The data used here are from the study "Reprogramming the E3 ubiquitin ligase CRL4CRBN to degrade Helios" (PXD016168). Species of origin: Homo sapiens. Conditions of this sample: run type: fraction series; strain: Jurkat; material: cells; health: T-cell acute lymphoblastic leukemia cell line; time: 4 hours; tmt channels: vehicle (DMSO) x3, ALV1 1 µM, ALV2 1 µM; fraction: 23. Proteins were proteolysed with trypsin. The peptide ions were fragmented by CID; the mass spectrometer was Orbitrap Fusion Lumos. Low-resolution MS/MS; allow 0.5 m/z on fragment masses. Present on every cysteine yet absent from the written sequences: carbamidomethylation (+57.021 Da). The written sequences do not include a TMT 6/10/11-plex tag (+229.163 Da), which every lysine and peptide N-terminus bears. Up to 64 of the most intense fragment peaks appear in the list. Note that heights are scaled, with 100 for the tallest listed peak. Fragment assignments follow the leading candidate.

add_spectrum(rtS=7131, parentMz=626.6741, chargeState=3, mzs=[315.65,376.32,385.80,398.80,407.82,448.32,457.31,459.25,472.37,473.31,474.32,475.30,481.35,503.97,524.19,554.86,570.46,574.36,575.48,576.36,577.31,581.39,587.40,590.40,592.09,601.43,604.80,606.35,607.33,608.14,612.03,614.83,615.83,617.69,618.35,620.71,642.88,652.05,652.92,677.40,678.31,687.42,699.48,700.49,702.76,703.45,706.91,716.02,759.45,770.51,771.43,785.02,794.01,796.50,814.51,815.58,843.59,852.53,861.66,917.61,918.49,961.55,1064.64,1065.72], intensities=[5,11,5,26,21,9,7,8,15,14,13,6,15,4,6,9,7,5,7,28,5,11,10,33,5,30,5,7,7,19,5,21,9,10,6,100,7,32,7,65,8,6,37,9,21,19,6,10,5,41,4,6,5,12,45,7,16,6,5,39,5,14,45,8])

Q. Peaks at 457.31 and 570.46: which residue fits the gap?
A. gap=113.15; residue=leucine or isoleucine (L/I); residue mass=113.08

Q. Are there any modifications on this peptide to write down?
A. No, none.

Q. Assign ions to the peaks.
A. y4+ 448.32; y5+ +Q 576.36; y6+ +T 677.40; y7+ +H 814.51; y7++ 407.82; y8+ +F 961.55; y8++ 481.35; y9++ +F 554.86; y10++ +A 590.40; b2+ +QV 457.31; b3+ +L 570.46; b4+ +E 699.48; b5+ +A 770.51; b6+ +F 917.61; b7+ +F 1064.64; b8++ +H 601.43; b9++ +T 652.05; b10++ +Q 716.02; b11++ +S 759.45; b13++ +SV 852.53; y7-H2O+ 796.50; y7-H2O++ 398.80; y8-H2O++ 472.37; y10-H2O++ 581.39; b9-H2O++ 642.88; b10-H2O++ 706.91; b13-H2O++ 843.59; p-H2O+++ 620.71; y5+ iso1 577.31; y6+ iso1 678.31; b4+ iso1 700.49; b5+ iso1 771.43; y7+ iso1 815.58; b6+ iso1 918.49; b7+ iso1 1065.72

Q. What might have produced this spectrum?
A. QVLEAFFHTQSSVR, firm, 99%

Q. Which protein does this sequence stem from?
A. Nipped-B-like protein (NIPBL, Q6KC79), residues 2285 to 2298.

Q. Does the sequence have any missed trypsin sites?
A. There are none.

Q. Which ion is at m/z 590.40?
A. At m/z 590.40 the ion is y10++, which denotes the last 10 residues (AFFHTQSSVR), charge 2+.